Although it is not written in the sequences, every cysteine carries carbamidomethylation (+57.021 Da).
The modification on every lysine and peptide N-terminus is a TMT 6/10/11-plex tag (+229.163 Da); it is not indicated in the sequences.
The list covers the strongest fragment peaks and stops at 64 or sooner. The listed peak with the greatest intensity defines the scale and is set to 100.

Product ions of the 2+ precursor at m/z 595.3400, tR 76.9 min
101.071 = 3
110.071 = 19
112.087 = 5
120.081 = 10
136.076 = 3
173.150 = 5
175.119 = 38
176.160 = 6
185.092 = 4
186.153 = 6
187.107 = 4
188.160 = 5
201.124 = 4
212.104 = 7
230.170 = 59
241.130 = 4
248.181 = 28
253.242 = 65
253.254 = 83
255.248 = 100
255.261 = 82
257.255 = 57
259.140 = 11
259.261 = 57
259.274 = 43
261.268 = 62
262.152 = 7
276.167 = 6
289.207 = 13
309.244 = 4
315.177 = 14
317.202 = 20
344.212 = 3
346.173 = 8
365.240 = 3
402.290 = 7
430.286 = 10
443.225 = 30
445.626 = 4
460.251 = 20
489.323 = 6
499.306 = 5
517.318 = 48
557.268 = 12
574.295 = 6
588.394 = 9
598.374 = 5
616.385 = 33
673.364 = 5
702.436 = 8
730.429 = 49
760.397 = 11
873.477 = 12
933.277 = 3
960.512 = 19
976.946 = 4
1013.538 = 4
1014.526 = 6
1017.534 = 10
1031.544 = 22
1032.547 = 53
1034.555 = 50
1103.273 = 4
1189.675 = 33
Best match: SLSVNPSTR
Certainty: high
Elemental formula: C47[13C]4H89N14[15N]O17 | Intensity explained: 35% | Bond coverage: 7 of 8 | Protein's organism: Mytilus galloprovincialis | Termini: one end was not made by the enzyme | Stretches of unproven order: P6-S7
Interpreted peaks: 175.119 y1+, 276.167 y2+, 460.251 y4+, 574.295 y5+, 673.364 y6+, 760.397 y7+, 873.477 y8+, 317.202 b1+, 430.286 b2+, 517.318 b3+, 616.385 b4+, 730.429 b5+, 259.140 y2-NH3+, 346.173 y3-NH3+, 443.225 y4-NH3+, 557.268 y5-NH3+, 499.306 b3-H2O+, 598.374 b4-H2O+, 289.207 a1+, 402.290 a2+, 489.323 a3+, 588.394 a4+, 702.436 a5+, 1189.675 prec+, 112.087 imm(R-NH3), 230.170 cleaved tag

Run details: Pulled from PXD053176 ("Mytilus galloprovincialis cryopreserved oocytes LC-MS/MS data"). Sample source (organism): Mytilus galloprovincialis. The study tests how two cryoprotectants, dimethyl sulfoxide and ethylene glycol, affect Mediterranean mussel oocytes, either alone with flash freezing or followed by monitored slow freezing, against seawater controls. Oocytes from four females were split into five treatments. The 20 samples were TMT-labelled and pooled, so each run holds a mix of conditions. Conditions of this sample: material: oocytes; multiplexed conditions: seawater control, DMSO 1.5 M, ethylene glycol 1.5 M, each cryoprotectant with flash freezing or monitored slow freezing; fraction: 8. The protein sample was treated with trypsin for digestion. Acquisition instrument: LTQ Orbitrap Elite.